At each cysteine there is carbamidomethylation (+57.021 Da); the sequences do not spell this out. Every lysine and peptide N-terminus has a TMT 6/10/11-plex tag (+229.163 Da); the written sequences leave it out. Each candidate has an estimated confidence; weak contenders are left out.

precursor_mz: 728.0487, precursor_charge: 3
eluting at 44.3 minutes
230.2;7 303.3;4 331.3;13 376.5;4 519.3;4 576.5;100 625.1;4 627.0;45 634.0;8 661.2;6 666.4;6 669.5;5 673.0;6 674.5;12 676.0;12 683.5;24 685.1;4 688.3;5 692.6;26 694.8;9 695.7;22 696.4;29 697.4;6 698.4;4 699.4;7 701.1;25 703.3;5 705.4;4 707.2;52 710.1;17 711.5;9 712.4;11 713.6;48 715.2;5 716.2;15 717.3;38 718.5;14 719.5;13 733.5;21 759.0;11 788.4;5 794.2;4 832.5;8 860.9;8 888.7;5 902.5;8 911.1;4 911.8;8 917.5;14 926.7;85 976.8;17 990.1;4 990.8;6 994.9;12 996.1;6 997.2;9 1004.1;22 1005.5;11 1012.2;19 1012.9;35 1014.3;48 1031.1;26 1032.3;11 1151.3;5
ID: TPSSDAQDKQFGTWR
Match confidence: very strong, 99%
Not ruled out: none in contention
Monoisotopic mass: 2181.1220 Da
Precursor mass error: +1.0 ppm
Share of listed intensity explained: 34%
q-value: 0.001
From protein: Translin-associated protein X (TSNAX, Q99598)
Observed mass: 2181.124 Da
Assigned peaks: {"y7++": 576.5, "y14++": 926.7, "b5": 717.3, "y10++": 733.5, "y14-H2O++": 917.5, "b1": 331.3, "b10++": 759.0, "b9++": 694.8, "b13-H2O++": 902.5, "y8++": 634.0, "b11++": 832.5, "b12++": 860.9, "b5-H2O": 699.4, "y5": 666.4, "b6": 788.4, "y6": 794.2, "a1": 303.3, "y4": 519.3}

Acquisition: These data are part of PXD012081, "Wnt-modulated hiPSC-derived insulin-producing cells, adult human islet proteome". The analysed material came from Homo sapiens. Sample conditions: run type: fraction series; material: hiPSC-derived pancreatic endocrine cells and adult pancreatic islets (mixed in TMT pool); extract: basic pH reversed-phase peptide fraction. Proteolytic enzyme: trypsin. Instrument: Orbitrap Fusion, CID. The fragment scans are low resolution (about ±0.5 m/z).